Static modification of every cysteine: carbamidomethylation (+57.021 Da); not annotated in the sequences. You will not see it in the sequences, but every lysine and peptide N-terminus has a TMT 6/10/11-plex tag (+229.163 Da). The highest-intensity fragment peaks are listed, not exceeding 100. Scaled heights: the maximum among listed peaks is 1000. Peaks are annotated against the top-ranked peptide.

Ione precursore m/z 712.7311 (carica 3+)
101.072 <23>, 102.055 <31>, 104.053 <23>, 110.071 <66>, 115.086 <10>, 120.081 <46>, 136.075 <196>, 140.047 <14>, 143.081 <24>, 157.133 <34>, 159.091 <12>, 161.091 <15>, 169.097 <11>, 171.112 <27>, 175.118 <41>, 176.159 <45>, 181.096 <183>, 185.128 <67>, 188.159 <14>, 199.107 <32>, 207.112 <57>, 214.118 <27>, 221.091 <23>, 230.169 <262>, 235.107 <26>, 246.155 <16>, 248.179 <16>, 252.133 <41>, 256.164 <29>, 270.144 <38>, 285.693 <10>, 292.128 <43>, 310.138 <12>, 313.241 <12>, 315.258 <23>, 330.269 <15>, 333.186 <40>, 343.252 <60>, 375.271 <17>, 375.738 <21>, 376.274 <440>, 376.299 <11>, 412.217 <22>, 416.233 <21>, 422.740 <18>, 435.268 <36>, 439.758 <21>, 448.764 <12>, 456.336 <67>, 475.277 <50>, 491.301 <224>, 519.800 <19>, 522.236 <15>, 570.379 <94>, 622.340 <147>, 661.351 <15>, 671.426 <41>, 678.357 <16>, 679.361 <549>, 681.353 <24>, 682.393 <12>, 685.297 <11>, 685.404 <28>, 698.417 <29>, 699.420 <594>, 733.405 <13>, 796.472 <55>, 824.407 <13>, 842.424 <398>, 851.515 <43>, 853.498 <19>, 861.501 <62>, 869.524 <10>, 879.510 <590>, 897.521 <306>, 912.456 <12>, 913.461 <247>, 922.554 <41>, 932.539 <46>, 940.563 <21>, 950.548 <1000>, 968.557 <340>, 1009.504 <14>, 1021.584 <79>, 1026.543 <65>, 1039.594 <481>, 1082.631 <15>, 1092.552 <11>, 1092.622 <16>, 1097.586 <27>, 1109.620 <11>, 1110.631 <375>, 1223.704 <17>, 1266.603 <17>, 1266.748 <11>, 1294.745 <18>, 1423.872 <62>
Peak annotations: 950.55: b7-18 | 699.42: b4 | 879.51: b6-18 | 679.36: y4 | 1039.59: b8 | 376.27: y1 | 842.42: y5 | 1110.63: b9 | 968.56: b7 | 897.52: b6 | 230.17: whole tag | 913.46: y6 | 491.30: y2 | 136.08: imm Y | 181.10: internal PT-18 | 622.34: y3 | 570.38: b3 | 1021.58: b8-18 | 185.13: internal AI | 456.34: b2 | 1026.54: y7 | 343.25: b1 | 207.11: internal AY-28 | 796.47: b5 | 292.13: internal AYG | 252.13: internal PTA-18 | 671.43: a4 | 270.14: internal PTA | 157.13: internal AI-28 | 199.11: internal PT | 102.06: imm E | 256.16: internal AAI | 1097.59: y8 | 171.11: internal PT-28 | 214.12: internal AAA | 235.11: internal AY | 143.08: internal AA | 315.26: a1 | 104.05: imm M | 221.09: internal YG | 412.22: internal PTAAA | 940.56: a7 | 1294.75: b11 | 1223.70: b10 | 1092.62: b9-18 | 246.16: y2^2 | 1082.63: a9 | 661.35: y4-18 | 824.41: y5-18 | 682.39: b4-17 | 1266.75: a11 | 115.09: internal AA-28 | 869.52: a6
ID: IINEPTAAAIAYGMDK
Conf.: very strong
Mods: only the fixed ones; Chemical formula: C90[13C]8H160N20[15N]2O28S; Error: +0.6 ppm; Intensity explained: 87%; Bond coverage: 15 of 15; From protein: Endoplasmic reticulum chaperone BIP (NEMVEDRAFT_v1g216823, A7SSL5); Residues: 202-217; Organism: Nematostella vectensis; Neutral mass: 2135.171 Da; Order not fixed by the main ion series: none

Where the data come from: The sample analysed here came from Nematostella vectensis. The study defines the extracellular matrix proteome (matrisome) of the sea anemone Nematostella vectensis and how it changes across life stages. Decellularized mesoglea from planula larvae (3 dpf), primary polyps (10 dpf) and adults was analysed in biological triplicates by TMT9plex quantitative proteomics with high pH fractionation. The protease here was trypsin. Recorded on Q Exactive.